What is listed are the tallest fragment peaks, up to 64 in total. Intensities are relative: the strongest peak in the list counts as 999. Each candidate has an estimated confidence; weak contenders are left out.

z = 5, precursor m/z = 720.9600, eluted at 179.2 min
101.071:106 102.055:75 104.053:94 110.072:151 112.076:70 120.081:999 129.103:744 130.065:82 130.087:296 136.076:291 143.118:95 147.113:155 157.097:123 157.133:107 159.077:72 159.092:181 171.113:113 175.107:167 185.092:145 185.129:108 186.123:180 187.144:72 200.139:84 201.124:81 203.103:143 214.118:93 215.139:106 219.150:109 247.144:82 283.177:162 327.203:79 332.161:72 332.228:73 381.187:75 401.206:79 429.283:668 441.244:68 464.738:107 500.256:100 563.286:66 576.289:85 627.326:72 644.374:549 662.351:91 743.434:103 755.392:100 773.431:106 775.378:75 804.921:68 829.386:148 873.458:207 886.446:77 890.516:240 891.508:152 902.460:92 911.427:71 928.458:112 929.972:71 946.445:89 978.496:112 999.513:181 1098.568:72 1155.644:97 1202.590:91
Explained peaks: 147.113: y1 +K; 332.228: y3 +GK; 429.283: y4 +P; 773.431: y7 +C[Carbamidomethyl]AI; 902.460: y8 +E; 1202.590: y10 +NW; 381.187: b3 +KDH; 829.386: b7; 928.458: b8 +V; 464.738: b8^2+; 999.513: b9 +A; 500.256: b9^2+; 1098.568: b10 +V; 129.103: y1-18; 130.087: y1-17; 911.427: b8-17; 283.177: int PGK; 327.203: int PTK; 441.244: int PTKN; 102.055: Imm-E; 104.053: Imm-M; 110.072: Imm-H; 120.081: Imm-F; 159.092: Imm-W
Matches:
1) KDHPFGFVAVPTKNPDGTMNLMNWEC[Carbamidomethyl]AIPGKK as its M+1 isotope (probable, 85%)
Mods: carbamidomethylation on C26
Chemical formula: C161H247N43O45S3
Theoretical neutral mass: 3598.7523 Da
Explained intensity: 50%
Bond coverage: 11 of 31
From protein: SUMO-conjugating enzyme UBC9 (UBE2I, P63279)
Protein positions: 18-49
Observed mass: 3599.764 Da (M+1 peak)
Residues whose order the peaks leave open: K1-H3, P4-F7, P11-M22, N23-W24, C26-I28, G30-K31

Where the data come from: The origin of the sample is Homo sapiens. Sample details: material: peripheral blood mononuclear cells; treatment: untreated control; extract: cytoplasmic proteins; method: LC-MS/MS, Q Exactive. The proteins underwent trypsin digestion. The fragmentation method was HCD.